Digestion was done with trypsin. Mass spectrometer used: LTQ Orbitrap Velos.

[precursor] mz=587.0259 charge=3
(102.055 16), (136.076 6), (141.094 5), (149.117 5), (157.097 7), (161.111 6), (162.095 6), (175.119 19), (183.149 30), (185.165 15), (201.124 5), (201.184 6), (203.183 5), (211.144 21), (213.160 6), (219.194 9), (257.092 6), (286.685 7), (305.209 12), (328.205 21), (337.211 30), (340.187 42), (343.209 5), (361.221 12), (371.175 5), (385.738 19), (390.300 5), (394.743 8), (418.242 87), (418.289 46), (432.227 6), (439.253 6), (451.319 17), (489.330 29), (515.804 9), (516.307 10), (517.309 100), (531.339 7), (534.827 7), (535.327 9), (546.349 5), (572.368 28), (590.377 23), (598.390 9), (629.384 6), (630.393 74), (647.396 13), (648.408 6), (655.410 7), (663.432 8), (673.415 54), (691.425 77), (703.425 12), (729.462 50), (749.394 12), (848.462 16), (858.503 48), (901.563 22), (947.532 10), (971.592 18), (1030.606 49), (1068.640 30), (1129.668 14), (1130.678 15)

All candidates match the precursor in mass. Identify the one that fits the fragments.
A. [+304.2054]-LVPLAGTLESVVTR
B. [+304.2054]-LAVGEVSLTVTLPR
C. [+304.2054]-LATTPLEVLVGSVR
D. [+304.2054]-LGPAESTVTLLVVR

Pick C, [+304.2054]-LATTPLEVLVGSVR. Totals of matched b and y ions: 2 for A, 3 for B, 17 for C and 3 for D.

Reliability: 99%
Annotation:
102.06 E immonium
157.10 internal VG
175.12 y1
183.15 internal PL-CO
185.17 internal VL-CO
211.14 internal PL
213.16 internal VL
340.19 internal PLE
343.21 y3-H2O
361.22 y3
390.30 a1
418.24 y4
418.29 b1
439.25 internal PLEV
489.33 b2
517.31 y5
534.83 y10++
535.33 y10++ isotope
572.37 b3-H2O
590.38 b3
630.39 y6
663.43 a4
673.42 b4-H2O
691.43 b4
729.46 y7
858.50 y8
901.56 b6
971.59 y9
1030.61 b7
1068.64 y10
1129.67 b8
1130.68 b8 isotope